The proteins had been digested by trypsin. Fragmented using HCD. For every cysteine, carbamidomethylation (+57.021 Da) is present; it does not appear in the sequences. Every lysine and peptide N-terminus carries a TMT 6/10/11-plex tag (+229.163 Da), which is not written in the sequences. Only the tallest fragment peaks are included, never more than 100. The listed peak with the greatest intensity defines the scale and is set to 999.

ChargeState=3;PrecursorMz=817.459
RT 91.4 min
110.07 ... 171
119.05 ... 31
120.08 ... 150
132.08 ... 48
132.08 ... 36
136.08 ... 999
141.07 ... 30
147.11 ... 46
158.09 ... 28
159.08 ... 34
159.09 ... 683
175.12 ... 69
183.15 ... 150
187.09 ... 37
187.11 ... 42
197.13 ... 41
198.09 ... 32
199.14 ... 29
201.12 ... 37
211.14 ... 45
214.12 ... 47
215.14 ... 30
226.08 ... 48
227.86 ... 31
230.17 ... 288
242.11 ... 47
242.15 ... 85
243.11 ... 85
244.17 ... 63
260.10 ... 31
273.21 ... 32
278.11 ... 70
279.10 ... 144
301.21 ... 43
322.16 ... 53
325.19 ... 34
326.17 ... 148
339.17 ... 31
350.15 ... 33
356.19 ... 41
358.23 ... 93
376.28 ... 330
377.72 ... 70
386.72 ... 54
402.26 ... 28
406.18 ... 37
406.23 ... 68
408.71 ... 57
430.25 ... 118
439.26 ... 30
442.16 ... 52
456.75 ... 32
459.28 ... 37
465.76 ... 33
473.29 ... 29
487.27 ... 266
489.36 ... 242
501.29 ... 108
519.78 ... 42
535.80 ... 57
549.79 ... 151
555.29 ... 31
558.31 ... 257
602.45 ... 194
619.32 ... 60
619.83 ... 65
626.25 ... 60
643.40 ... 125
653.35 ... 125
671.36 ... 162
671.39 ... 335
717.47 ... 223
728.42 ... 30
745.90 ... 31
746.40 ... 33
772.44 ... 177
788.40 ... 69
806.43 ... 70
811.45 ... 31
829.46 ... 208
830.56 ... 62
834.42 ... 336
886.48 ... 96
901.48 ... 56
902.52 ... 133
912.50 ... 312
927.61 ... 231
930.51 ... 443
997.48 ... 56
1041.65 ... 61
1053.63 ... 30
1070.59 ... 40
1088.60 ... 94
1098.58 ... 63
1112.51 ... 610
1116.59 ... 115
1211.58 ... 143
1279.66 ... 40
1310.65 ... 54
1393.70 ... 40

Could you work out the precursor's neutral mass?
It comes to 2449.355 Da, via (m/z − 1.00728) × 3.

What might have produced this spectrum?
QEPSYYDVVVNPIDLLK 0.99

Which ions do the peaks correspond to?
Y immonium 136.08, whole tag 230.17, int NPI 325.19, int PID 326.17, b1 358.23, y1 376.28, int PIDL 439.26, int YYD 442.16, a2 459.28, b2 487.27, y2 489.36, y3 602.45, int PSYYD 626.25, b4-H2O 653.35, b4 671.36, y4 717.47, a5 806.43, precursor-H2O³⁺ 811.45, y5 830.56, b5 834.42, y6 927.61, b6 997.48, y7 1041.65, b7 1112.51, b8 1211.58, b9 1310.65

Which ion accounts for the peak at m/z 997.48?
m/z 997.48 is identified as b6, representing the first 6 residues (QEPSYY), charge 1+.

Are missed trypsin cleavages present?
No.

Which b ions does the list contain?
b1, b2, b4, b5, b6, b7, b8 and b9.